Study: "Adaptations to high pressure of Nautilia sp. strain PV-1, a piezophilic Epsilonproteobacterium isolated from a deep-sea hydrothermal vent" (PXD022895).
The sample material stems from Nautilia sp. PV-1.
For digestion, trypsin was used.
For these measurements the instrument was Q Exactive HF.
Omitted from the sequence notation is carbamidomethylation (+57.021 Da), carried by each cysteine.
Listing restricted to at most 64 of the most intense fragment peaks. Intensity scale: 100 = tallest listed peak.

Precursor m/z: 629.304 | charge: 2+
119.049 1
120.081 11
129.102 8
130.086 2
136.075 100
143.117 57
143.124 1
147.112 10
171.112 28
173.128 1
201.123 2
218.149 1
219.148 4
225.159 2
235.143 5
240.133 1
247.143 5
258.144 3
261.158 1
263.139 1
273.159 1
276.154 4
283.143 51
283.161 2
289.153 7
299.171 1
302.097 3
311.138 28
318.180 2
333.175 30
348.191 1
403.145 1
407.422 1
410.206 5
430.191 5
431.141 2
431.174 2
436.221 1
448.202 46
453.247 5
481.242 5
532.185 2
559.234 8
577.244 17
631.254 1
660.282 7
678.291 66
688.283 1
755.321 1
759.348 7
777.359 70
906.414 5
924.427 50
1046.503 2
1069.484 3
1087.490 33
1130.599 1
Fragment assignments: 147.112 -> y1 +K; 276.154 -> y2 +E; 333.175 -> y3 +G; 448.202 -> y4 +D; 577.244 -> y5 +E; 678.291 -> y6 +T; 777.359 -> y7 +V; 924.427 -> y8 +F; 1087.490 -> y9 +Y; 171.112 -> b2 +AV; 481.242 -> b4 +YF; 129.102 -> y1-H2O; 130.086 -> y1-NH3; 258.144 -> y2-H2O; 430.191 -> y4-H2O; 431.174 -> y4-NH3; 559.234 -> y5-H2O; 660.282 -> y6-H2O; 759.348 -> y7-H2O; 906.414 -> y8-H2O; 1069.484 -> y9-H2O; 143.117 -> a2; 453.247 -> a4; 173.128 -> VT-CO internal; 201.123 -> VT internal; 219.148 -> FV-CO internal; 235.143 -> VY-CO internal; 247.143 -> FV internal; 263.139 -> VY internal; 283.143 -> YF-CO internal; 302.097 -> EDG internal; 311.138 -> YF internal; 348.191 -> FVT internal; 403.145 -> TEDG internal; 410.206 -> VYF internal; 431.141 -> EDGE internal; 120.081 -> F immonium; 136.075 -> Y immonium
Peptide matches: {"AVYFVTEDGEK": "high, 99%"}
Modified residues: none
Theoretical neutral mass: 1256.5925 Da
Explained intensity: 96%
Bonds covered: 9 of 10
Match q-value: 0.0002
Observed mass: 1256.593 Da
Order not fixed by the main ion series: A1-V2